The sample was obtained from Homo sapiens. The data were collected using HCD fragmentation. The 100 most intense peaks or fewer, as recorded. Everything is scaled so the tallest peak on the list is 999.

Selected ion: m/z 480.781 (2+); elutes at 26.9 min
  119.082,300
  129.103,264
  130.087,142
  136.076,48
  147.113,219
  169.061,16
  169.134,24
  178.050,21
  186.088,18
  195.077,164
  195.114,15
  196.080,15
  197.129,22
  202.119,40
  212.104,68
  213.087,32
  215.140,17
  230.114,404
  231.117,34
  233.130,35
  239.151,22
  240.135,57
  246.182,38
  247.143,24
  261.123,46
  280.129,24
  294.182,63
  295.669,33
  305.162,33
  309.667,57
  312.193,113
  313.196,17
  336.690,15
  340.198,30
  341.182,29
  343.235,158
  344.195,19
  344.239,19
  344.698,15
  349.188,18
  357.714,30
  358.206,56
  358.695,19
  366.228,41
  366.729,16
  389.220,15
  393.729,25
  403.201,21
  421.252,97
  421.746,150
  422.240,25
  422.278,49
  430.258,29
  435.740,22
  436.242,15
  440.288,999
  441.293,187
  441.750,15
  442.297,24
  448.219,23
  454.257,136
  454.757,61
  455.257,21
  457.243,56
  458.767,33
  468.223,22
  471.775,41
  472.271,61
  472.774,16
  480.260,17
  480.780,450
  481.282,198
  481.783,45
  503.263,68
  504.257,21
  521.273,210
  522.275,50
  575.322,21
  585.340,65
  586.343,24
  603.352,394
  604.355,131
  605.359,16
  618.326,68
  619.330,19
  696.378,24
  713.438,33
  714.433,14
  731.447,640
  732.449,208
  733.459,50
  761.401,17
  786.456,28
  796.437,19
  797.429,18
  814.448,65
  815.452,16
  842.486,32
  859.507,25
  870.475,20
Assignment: TQKYPPVK
Conf.: 0.99
Other contenders: none
Modifications: none
Monoisotopic mass: 959.5440 Da
Cleavages seen: 7 of 7
Protein: UDP-glucuronic acid decarboxylase 1 (UXS1, Q8NBZ7)
Ions assigned: 147.113 y(1) +K, 246.182 y(2) +V, 343.235 y(3) +P, 440.288 y(4) +P, 603.352 y(5) +Y, 731.447 y(6) +K, 366.228 y(6)(2+), 859.507 y(7) +Q, 430.258 y(7)(2+), 230.114 b(2) +TQ, 358.206 b(3) +K, 521.273 b(4) +Y, 618.326 b(5) +P, 309.667 b(5)(2+), 814.448 b(7) +PV, 129.103 y(1)-H2O, 130.087 y(1)-NH3, 422.278 y(4)-H2O, 357.714 y(6)-NH3(2+), 842.486 y(7)-NH3, 421.746 y(7)-NH3(2+), 212.104 b(2)-H2O, 213.087 b(2)-NH3, 340.198 b(3)-H2O, 341.182 b(3)-NH3, 503.263 b(4)-H2O, 349.188 b(6)-H2O(2+), 796.437 b(7)-H2O, 797.429 b(7)-NH3, 202.119 a(2), 786.456 a(7), 471.775 precursor-H2O(2+), 472.271 precursor-NH3(2+), 480.780 precursor(2+), 169.134 int(PV-CO), 195.114 int(PP), 197.129 int(PV), 233.130 int(YP-CO), 261.123 int(YP), 294.182 int(PPV), 389.220 int(KYP), 457.243 int(YPPV), 136.076 imm. Y, 231.117 b(2) iso1, 344.239 y(3) iso1, 366.729 y(6)(2+) iso1, 441.293 y(4) iso1, 442.297 y(4) iso2, 472.774 precursor-NH3(2+) iso1, 481.282 precursor(2+) iso1, 481.783 precursor(2+) iso2, 522.275 b(4) iso1, 604.355 y(5) iso1, 605.359 y(5) iso2, 619.330 b(5) iso1, 732.449 y(6) iso1, 733.459 y(6) iso2, 815.452 b(7) iso1